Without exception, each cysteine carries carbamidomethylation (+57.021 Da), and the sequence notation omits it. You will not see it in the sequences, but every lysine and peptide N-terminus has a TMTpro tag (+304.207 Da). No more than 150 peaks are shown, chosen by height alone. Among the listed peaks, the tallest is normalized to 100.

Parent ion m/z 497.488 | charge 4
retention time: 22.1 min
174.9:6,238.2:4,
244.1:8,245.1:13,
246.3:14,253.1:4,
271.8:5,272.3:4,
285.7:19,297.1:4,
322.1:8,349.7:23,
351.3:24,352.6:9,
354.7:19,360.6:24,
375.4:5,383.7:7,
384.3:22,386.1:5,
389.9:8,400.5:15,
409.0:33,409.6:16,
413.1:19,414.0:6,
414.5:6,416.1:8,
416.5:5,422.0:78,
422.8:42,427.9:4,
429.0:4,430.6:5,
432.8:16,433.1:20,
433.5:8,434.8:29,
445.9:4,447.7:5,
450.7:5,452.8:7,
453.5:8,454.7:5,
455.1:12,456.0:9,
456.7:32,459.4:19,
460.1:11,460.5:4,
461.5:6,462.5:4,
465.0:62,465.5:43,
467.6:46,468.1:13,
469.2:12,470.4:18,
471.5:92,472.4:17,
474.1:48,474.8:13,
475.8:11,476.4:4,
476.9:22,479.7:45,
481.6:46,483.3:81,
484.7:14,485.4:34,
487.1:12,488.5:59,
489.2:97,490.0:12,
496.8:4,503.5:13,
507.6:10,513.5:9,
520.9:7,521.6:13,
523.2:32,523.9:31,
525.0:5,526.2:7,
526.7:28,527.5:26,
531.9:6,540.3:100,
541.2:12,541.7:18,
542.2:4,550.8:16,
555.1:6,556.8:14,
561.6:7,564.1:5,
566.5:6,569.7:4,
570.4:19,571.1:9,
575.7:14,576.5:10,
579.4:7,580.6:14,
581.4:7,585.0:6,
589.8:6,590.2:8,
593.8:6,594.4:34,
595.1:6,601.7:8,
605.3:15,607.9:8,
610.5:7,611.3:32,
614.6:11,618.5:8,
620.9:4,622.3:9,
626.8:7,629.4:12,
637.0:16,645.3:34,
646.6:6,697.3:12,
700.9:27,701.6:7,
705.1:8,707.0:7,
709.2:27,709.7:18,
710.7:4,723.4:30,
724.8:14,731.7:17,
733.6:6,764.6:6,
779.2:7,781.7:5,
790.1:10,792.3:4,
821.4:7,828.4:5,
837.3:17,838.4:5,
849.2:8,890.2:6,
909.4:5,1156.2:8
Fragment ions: y2 at 246.3; b2++ at 285.7; y3 at 409.0; b1 at 433.1; b9+++ at 465.5; b10+++ at 489.2; y4 at 523.2; b6++ at 540.3; b2 at 570.4; y5 at 594.4; y11++ at 645.3; b9++ at 697.3; y12++ at 709.2; y6 at 723.4; b11++ at 790.1; y7 at 837.3; y7 iso1 at 838.4
Candidate sequences:
#1 QHQEDHANEANYAR [very strong]
Cleavages seen: 10 of 13
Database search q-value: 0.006
Measured neutral mass: 1985.923 Da
Residues the ladder does not order: E4-H6, A13-R14

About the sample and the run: The sample comes from Mus musculus. Half retinas extracted in methanol:acetonitrile:water, protein pellets resolubilized, reduced, alkylated, trypsin digested, C18 cleaned, TMTpro 16-plex labelled with pooled carrier; nanoLC 180 min on Orbitrap Eclipse with FAIMS, SPS MS3 real-time search, positive mode. Sample conditions: material: retina; mixed conditions: nine mouse strains at 4, 12 and 18 months, both sexes, plus pooled carrier channel. The proteins were cleaved with trypsin. The peptide ions were fragmented by CID; the mass spectrometer was Orbitrap Eclipse. Fragments were measured at unit resolution, so match them within 0.5 m/z.